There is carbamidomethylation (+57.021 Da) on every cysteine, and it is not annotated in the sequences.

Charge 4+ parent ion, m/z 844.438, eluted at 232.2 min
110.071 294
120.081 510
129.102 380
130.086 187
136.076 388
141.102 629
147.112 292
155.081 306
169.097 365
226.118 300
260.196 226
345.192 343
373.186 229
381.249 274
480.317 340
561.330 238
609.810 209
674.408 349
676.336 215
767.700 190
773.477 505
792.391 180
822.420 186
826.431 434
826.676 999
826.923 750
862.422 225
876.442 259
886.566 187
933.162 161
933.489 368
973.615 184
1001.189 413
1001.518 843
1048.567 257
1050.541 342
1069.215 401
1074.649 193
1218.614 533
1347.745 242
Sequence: APGFGFGIAISGGRDNPHFQSGETSIVISDVLK picked at isotope +1 - very likely, 90%
Mods: none
Formula: C151H233N41O47
Matched intensity: 76%
Bond coverage: 14 of 32
Protein match: Tight junction protein 1 (TJP1, Q07157)
Position in protein: 29-61
Taxon: Homo sapiens
Order not shown by the fragments: G5-F6, G7-H18, F19-Q20, S21-E23, T24-S25, S29-V31
Matched peaks: 110.071 [immonium H], 120.081 [immonium F], 129.102 [y1-H2O], 130.086 [y1-NH3], 141.102 [a2], 147.112 [y1], 155.081 [internal-PG], 169.097 [b2], 226.118 [b3], 260.196 [y2], 345.192 [a4], 373.186 [b4], 561.330 [y5], 674.408 [y6], 676.336 [b20+++], 773.477 [y7], 826.431 [y32++++], 826.676 [y32++++ M+1], 826.923 [y32++++ M+2], 876.442 [b18++], 886.566 [y8], 933.162 [y27+++], 933.489 [y27+++ M+1], 1001.189 [y29+++], 1001.518 [y29+++ M+1], 1069.215 [y31+++], 1074.649 [y10], 1347.745 [y13]

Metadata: Organism(s): Homo sapiens. Recorded for this sample: material: cell line; strain: OVCA433. Cleavage enzyme: trypsin. Ion dissociation was performed by HCD.